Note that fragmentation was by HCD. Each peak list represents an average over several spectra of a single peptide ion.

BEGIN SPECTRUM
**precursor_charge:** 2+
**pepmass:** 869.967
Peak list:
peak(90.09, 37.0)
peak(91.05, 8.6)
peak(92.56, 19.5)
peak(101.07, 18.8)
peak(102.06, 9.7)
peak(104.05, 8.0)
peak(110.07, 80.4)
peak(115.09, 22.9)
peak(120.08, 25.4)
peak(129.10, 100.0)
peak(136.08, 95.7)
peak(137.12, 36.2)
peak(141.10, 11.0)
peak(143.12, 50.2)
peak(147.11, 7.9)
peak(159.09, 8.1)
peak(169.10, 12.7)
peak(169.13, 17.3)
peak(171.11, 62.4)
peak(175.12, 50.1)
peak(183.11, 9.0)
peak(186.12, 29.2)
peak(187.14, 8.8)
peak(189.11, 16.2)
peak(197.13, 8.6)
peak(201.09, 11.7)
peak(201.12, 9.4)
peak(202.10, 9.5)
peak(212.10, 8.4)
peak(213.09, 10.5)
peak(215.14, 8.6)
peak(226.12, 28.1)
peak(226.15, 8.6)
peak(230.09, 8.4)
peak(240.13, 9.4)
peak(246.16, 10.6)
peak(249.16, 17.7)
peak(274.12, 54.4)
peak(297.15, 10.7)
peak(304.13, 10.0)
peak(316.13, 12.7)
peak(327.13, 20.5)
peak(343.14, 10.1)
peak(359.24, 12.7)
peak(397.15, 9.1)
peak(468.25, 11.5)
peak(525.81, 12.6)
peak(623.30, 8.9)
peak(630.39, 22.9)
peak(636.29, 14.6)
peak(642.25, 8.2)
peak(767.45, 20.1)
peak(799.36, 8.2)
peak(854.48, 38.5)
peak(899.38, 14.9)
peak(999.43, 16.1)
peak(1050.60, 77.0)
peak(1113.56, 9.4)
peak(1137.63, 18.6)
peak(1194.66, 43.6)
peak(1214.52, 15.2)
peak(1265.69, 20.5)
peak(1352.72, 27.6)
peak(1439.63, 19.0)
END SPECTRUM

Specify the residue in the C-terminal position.
The residue is arginine (R).

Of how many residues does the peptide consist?
18 residues.

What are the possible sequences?
1. GICLSAGSPVSHSALIAR | 99%

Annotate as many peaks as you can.
110.07 = imm H, 143.12 = a2, 169.13 = int(PV-CO), 171.11 = b2, 175.12 = y1, 183.11 = int(LS-H2O), 197.13 = int(PV), 201.12 = int(LS), 246.16 = y2, 274.12 = b3, 304.13 = int(CLS), 359.24 = y3, 525.81 = y10++, 630.39 = y6, 767.45 = y7, 854.48 = y8, 1050.60 = y10, 1137.63 = y11, 1194.66 = y12, 1265.69 = y13, 1352.72 = y14